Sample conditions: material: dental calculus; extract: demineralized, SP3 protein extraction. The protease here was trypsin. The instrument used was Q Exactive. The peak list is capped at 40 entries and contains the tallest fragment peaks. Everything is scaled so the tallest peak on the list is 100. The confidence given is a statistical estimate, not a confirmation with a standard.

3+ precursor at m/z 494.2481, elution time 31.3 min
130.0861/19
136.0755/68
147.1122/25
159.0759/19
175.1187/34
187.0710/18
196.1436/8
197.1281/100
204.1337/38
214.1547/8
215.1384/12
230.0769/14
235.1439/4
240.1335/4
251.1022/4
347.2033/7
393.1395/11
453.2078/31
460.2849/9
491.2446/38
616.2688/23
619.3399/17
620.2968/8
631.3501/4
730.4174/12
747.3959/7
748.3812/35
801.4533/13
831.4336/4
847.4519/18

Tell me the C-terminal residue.
Lysine, written K.

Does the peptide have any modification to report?
Yes, modified as follows: deamidation on Q11.

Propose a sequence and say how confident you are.
QINDYVEKGTQ[+0.9840]GK
Confidence in the match: 0.98

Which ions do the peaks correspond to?
147.1122 → y1 +K
204.1337 → y2 +G
491.2446 → y5 +GTQ[+0.9840]
619.3399 → y6 +K
748.3812 → y7 +E
847.4519 → y8 +V
620.2968 → y11(2+) +NDY
130.0861 → y1-NH3
453.2078 → b4-H2O
616.2688 → b5-H2O
214.1547 → a2
159.0759 → internal-GT
187.0710 → internal-Q[+0.9840]G
230.0769 → internal-ND
393.1395 → internal-NDY
136.0755 → imm(Y)

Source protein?
Alpha-1-antitrypsin (SERPINA1, P01009), residues 180 to 192.

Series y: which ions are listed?
y1, y2, y5, y6, y7, y8 and y11.

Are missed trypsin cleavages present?
1 missed: after K8.